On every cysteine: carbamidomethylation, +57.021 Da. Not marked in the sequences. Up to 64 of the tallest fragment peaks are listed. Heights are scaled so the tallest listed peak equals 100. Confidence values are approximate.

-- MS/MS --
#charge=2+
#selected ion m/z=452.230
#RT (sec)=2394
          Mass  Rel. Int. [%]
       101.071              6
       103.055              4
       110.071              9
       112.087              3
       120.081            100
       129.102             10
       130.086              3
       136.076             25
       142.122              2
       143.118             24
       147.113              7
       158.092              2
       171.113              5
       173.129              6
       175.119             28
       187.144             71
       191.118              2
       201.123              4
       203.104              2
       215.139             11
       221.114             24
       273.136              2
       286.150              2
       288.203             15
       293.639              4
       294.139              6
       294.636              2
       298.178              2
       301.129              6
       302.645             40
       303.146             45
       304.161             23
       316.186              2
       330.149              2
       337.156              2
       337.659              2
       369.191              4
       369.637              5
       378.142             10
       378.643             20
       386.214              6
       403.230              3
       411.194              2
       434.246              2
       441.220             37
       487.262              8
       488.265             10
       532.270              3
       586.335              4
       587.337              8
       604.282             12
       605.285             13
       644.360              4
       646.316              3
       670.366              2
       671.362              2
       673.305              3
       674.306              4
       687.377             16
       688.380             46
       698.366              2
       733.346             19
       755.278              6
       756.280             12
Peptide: GLSNEDIR
Confidence in the match: good, 90%
Alternatives: none
Calculated monoisotopic mass: 902.4458 Da
Explained intensity: 14%
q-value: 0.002
From protein: Cytochrome P450 CYP4F13 (Cyp4f13, Q99N19)
Position in protein: 311-318
Taxon: Mus musculus
Order not shown by the fragments: G1-L2
Identified fragments: 175.119 [y1], 288.203 [y2], 403.230 [y3], 532.270 [y4], 646.316 [y5], 733.346 [y6], 171.113 [b2], 158.092 [y1-NH3], 143.118 [a2], 112.087 [Imm-R-NH3]
Looks chimeric with: TITVTPNR (2+, m/z 451.26): 215.139 [b2], 316.186 [b3], 386.214 [y3], 487.262 [y4], 586.335 [y5], 687.377 [y6]

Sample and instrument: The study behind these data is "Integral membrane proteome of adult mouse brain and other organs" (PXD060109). Source organism: Mus musculus. Recorded for this sample: genotype: wild type; material: kidney; extract: integral membrane fraction (carbonate-extracted); time: adult. Protease used: trypsin.